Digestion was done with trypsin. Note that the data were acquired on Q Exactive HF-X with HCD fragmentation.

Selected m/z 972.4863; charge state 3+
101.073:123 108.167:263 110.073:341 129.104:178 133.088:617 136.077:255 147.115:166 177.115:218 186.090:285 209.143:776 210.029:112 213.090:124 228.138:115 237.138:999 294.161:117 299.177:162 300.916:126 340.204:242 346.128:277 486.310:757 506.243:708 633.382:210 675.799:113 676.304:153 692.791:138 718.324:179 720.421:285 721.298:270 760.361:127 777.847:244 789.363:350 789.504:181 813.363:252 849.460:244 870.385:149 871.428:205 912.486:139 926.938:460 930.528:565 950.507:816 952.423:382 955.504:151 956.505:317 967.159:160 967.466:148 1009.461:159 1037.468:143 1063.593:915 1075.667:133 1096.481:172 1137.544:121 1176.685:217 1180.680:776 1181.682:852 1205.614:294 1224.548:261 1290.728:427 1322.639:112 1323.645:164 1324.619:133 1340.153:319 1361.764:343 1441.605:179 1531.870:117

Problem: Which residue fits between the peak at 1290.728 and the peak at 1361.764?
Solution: The difference is 71.036, which corresponds to alanine (A), residue mass 71.037.

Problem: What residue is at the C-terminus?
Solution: K = lysine.

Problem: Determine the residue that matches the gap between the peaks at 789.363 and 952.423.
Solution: The spacing of 163.060 matches tyrosine (Y), whose residue mass is 163.063.

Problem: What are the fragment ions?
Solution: 147.115 (y1 +K), 486.310 (y4 +PNK), 633.382 (y5 +F), 720.421 (y6 +S), 849.460 (y7 +E), 950.507 (y8 +T), 1063.593 (y9 +I), 1176.685 (y10 +I), 1290.728 (y11 +N), 1361.764 (y12 +A), 1531.870 (y14 +GL), 1205.614 (y22^2+), 1340.153 (y25^2+ +GPD), 237.138 (b2 +HV), 294.161 (b3 +G), 506.243 (b5 +PD), 718.324 (b7 +PD), 789.363 (b8 +A), 952.423 (b9 +Y), 1009.461 (b10 +G), 1096.481 (b11 +S), 1224.548 (b12 +Q), 692.791 (b13^2+ +C(cam)), 1441.605 (b14 +G), 721.298 (b14^2+), 777.847 (b15^2+ +L), 813.363 (b16^2+ +A), 870.385 (b17^2+ +N), 926.938 (b18^2+ +I), 129.104 (y1-18), 209.143 (a2), 186.090 (int. AN), 213.090 (int. PD), 228.138 (int. NI), 299.177 (int. LAN), 340.204 (int. PNK), 101.073 (Q immonium), 110.073 (H immonium), 136.077 (Y immonium)

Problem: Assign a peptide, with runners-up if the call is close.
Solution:
- HVGPDPDAYGSQC(cam)GLANIITESFPNKK (very high, 99%)